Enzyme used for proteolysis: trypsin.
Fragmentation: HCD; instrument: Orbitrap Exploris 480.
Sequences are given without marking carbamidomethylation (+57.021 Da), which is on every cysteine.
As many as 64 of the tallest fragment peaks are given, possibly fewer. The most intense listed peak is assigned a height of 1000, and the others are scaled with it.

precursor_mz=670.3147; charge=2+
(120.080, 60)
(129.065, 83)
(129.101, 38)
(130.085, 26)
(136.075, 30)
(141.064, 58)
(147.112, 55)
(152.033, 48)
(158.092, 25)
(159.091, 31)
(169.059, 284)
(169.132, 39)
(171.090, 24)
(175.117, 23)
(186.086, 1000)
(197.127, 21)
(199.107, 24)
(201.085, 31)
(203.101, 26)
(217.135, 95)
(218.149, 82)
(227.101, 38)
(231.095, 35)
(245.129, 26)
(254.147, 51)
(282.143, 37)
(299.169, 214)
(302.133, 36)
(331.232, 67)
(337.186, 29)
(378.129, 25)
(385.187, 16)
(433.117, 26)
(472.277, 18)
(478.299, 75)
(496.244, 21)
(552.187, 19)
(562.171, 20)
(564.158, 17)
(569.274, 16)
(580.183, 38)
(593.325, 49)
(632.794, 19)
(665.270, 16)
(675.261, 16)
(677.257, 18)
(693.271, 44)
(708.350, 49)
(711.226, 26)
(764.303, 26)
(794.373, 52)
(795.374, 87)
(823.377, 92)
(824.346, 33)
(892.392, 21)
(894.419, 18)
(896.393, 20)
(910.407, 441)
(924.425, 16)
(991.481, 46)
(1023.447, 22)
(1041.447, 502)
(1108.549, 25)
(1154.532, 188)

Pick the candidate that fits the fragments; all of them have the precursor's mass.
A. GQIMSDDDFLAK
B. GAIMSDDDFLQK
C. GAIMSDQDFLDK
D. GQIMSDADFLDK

Pick A, GQIMSDDDFLAK.

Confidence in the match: high
Peak labels: imm(F) at 120.08 | y(1)-H2O at 129.10 | y(1)-NH3 at 130.09 | y(1) at 147.11 | a(2) at 158.09 | b(2)-NH3 at 169.06 | b(2) at 186.09 | internal IM-CO at 217.14 | y(2) at 218.15 | internal IM at 245.13 | b(3)-NH3 at 282.14 | b(3) at 299.17 | y(3) at 331.23 | internal DDF at 378.13 | internal SDDD at 433.12 | y(4) at 478.30 | y(5) at 593.33 | y(11)-H2O++ at 632.79 | y(6) at 708.35 | y(7) at 823.38 | y(8)-H2O at 892.39 | y(8) at 910.41 | y(9) at 1041.45 | y(10) at 1154.53